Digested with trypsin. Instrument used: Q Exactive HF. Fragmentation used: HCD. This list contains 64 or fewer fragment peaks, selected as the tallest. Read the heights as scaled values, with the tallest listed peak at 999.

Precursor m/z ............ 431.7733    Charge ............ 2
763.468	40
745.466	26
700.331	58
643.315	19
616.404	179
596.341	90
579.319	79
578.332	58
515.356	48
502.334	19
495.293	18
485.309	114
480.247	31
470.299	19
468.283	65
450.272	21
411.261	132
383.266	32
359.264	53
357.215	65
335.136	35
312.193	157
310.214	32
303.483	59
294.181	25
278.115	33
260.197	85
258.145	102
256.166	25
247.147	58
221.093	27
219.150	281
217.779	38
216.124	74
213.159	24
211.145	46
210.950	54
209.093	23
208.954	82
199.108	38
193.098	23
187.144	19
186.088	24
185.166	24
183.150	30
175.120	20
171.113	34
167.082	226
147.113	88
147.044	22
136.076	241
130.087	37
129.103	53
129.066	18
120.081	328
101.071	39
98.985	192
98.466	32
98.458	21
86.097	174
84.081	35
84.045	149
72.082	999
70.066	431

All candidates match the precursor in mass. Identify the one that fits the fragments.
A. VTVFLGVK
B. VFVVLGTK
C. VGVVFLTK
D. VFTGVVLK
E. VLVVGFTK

It is D, VFTGVVLK.

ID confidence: 99%
What each peak is: 147.113: y1 +K | 260.197: y2 +L | 359.264: y3 +V | 515.356: y5 +GV | 616.404: y6 +T | 763.468: y7 +F | 247.147: b2 +VF | 129.103: y1-H2O | 130.087: y1-NH3 | 745.466: y7-H2O | 219.150: a2 | 185.166: internal VL-CO | 213.159: internal VL | 256.166: internal GVV | 258.145: internal TGV | 357.215: internal TGVV | 72.082: immonium V | 84.081: immonium K-NH3 | 86.097: immonium L/I | 120.081: immonium F